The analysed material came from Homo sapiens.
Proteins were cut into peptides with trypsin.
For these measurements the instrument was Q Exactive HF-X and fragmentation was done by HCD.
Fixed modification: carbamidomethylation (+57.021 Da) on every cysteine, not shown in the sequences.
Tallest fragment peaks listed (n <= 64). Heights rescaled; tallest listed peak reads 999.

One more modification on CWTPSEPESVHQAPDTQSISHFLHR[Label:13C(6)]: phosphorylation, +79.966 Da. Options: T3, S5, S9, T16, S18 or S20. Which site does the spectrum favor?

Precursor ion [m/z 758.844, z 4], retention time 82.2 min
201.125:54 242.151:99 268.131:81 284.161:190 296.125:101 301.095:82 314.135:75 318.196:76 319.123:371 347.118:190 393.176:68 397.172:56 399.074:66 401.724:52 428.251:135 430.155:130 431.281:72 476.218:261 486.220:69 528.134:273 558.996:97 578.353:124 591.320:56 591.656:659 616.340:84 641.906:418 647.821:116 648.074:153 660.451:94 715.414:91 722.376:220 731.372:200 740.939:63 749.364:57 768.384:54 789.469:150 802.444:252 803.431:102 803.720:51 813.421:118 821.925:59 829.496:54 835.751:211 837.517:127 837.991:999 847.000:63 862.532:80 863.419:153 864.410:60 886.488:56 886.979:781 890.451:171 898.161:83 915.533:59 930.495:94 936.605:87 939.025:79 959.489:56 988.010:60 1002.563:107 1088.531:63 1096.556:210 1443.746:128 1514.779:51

Result: site T3, CWT[Phospho]PSEPESVHQAPDTQSISHFLHR[Label:13C(6)]. With the modification on T3 there is a fit to b3 at 528.134 and y22^3+ at 835.751; with it on S5 there is not. b3 at 528.134, y22^3+ at 835.751 and y19^2+ at 1096.556 will fit T3 but will not fit S9. T3, not T16, is consistent with b3 at 528.134, y12^2+ at 722.376 and y22^3+ at 835.751.

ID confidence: very high
What each peak is: 296.125: int. PSE-18, 314.135: int. PSE, 318.196: y2, 319.123: a2, 347.118: b2, 401.724: y6^2+, 430.155: b3-98, 431.281: y3, 528.134: b3, 578.353: y4, 616.340: y10^2+, 715.414: y5, 722.376: y12^2+, 731.372: y19^3+, 802.444: y6, 813.421: y14-17^2+, 821.925: y14^2+, 835.751: y22^3+, 890.451: y15^2+, 915.533: y7, 1002.563: y8, 1096.556: y19^2+, 1443.746: y12, 1514.779: y13